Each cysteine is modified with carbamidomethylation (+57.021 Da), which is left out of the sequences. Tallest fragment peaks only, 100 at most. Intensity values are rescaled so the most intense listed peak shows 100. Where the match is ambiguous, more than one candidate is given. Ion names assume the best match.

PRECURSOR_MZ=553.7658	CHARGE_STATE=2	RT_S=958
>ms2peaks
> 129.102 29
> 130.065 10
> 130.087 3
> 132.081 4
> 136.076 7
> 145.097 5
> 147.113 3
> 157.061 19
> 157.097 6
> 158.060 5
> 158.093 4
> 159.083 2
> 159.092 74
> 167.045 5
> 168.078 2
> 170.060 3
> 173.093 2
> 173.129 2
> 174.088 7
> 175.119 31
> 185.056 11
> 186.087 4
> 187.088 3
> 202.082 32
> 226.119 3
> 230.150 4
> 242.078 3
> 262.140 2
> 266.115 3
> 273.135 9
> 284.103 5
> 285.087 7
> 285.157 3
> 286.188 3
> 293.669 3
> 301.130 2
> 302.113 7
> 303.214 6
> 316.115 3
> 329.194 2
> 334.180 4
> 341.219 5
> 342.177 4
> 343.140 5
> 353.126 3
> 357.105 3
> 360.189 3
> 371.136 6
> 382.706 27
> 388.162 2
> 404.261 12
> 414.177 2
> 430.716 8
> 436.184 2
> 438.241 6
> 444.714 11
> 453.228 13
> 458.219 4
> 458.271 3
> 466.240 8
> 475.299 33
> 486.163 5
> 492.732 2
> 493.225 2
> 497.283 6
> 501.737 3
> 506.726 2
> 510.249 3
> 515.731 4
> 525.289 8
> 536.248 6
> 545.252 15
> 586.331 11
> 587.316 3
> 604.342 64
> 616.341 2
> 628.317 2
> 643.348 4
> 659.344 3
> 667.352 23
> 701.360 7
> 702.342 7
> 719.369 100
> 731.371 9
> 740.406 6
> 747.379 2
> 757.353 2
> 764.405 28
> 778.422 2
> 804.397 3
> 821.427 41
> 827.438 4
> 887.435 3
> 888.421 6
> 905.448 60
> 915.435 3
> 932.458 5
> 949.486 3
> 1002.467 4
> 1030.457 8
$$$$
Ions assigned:
* 175.119 = y1 +R
* 303.214 = y2 +K
* 404.261 = y3 +T
* 475.299 = y4 +A
* 604.342 = y5 +E
* 719.369 = y6 +D
* 360.189 = y6^2+
* 905.448 = y7 +W
* 453.228 = y7^2+
* 510.249 = y8^2+ +N
* 202.082 = b2 +SN
* 388.162 = b3 +W
* 158.093 = y1-17
* 286.188 = y2-17
* 458.271 = y4-17
* 586.331 = y5-18
* 587.316 = y5-17
* 293.669 = y5-18^2+
* 701.360 = y6-18
* 702.342 = y6-17
* 887.435 = y7-18
* 888.421 = y7-17
* 444.714 = y7-17^2+
* 1002.467 = y8-17
* 501.737 = y8-17^2+
* 185.056 = b2-17
* 371.136 = b3-17
* 486.163 = b4-17
* 174.088 = a2
* 545.252 = precursor-17^2+
* 145.097 = int(AT-28)
* 173.093 = int(AT)
* 230.150 = int(TK)
* 273.135 = int(NW-28)
* 301.130 = int(NW)
* 302.113 = int(WD)
* 316.115 = int(DEA)
* 159.092 = imm(W)
Putative peptide: SNWDEATKR (almost certain)
PTMs: none | Formula: C46H71N15O17 | Error: +1.6 ppm | Matched intensity: 59% | Bonds covered: 8 of 8 | Organism: Homo sapiens | Measured neutral mass: 1105.517 Da

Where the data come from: Taxon: Homo sapiens. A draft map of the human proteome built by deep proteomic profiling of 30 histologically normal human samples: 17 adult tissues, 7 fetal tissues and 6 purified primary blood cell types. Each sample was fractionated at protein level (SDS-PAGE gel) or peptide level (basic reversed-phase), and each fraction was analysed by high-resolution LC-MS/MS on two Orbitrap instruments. Recorded for this sample: clinical group: histologically normal; time: fetal; material: ovary; extract: basic reversed-phase peptide fractionation; method: basic reversed-phase fractionation, LTQ Orbitrap Elite; fraction: 24. Precursor fragmentation: HCD.